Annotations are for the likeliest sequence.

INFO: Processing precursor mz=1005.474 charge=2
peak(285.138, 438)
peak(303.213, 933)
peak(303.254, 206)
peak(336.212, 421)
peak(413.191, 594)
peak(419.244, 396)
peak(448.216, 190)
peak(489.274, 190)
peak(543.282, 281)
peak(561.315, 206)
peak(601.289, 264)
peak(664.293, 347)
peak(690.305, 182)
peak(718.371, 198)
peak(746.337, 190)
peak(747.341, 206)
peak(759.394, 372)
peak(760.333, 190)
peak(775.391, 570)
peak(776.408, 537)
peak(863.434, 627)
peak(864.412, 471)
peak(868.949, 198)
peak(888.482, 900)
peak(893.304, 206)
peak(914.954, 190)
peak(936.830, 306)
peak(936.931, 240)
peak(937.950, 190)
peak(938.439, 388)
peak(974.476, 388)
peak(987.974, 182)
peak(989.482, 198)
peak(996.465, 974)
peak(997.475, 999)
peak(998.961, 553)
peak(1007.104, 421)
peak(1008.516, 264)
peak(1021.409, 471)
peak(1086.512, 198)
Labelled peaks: b2 = 285.138 | y2 = 303.213 | b3 = 413.191 | y4 = 489.274 | y5-NH3 = 543.282 | b12^2+ = 690.305 | y8 = 775.391 | y9 = 888.482 | y17^2+ = 936.931 | precursor-H2O^2+ = 996.465 | b8 = 1021.409
Likeliest peptide: HFQFESNMTLSGAAADKR (confidence 0.99)
Formula: C86H132N26O28S
Calculated monoisotopic mass: 2008.9425 Da
Cleavages seen: 9 of 17
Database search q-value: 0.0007
Measured neutral mass: 2008.933 Da

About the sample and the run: The biological source of the sample is Flavobacterium sp. F52. The sample: strain: DSM2064 (UW101); material: whole cells; medium: minimal A medium with xyloglucan. Proteins were digested with trypsin. Recorded on Orbitrap Fusion.